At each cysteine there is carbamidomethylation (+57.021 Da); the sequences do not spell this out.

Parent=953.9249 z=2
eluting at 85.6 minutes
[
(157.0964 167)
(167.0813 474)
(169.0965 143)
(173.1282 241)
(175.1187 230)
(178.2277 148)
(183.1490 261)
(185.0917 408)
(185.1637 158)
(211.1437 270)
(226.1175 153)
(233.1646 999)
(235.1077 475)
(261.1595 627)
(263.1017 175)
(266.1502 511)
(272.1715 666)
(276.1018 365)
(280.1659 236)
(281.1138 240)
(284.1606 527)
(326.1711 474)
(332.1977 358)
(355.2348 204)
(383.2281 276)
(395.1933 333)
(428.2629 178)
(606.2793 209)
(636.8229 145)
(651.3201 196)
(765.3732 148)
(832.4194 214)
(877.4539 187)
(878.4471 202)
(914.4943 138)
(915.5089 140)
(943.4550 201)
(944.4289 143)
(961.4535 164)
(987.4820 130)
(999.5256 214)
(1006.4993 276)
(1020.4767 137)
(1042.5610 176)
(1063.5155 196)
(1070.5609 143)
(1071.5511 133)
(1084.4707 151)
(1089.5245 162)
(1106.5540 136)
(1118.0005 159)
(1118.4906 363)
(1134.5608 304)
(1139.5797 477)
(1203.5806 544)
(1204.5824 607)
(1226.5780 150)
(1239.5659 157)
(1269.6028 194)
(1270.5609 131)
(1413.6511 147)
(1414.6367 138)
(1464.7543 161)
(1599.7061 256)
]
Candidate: FLALM(ox)REEGAS(ph)PLDFD [very likely]
PTMs: oxidation on M5 and phosphorylation on S11
Theoretical neutral mass: 1905.8220 Da
Precursor error: +7.0 ppm
Intensity explained: 33%
Backbone bonds with an ion: 8 of 15
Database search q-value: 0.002
From protein: Vesicle-fusing ATPase (Nsf, P46460)
Protein positions: 729-744
Species: Mus musculus
Stretches of unproven order: F1-L2, L4-E7, P12-D14, F15-D16
What each peak is:
281.11 y(2)
606.28 y(5)
261.16 b(2)
332.20 b(3)
877.45 b(7)
1006.50 b(8)
1063.52 b(9)
1134.56 b(10)
263.10 y(2)-H2O
999.53 b(9)-CH4SO
1070.56 b(10)-CH4SO
1203.58 b(11)-H3PO4
233.16 a(2)
326.17 int PLD
1204.58 b(11)-H3PO4 M+1

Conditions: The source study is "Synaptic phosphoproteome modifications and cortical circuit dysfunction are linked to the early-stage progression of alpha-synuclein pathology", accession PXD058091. The sample originates from Mus musculus. The sample: strain: C57; material: sensorimotor cortex homogenate; treatment: alpha-synuclein preformed fibrils; time: 3 months post-injection; extract: phosphopeptide enrichment (PolyMAC). Proteolysis: trypsin. Acquisition: HCD on Orbitrap Fusion Lumos.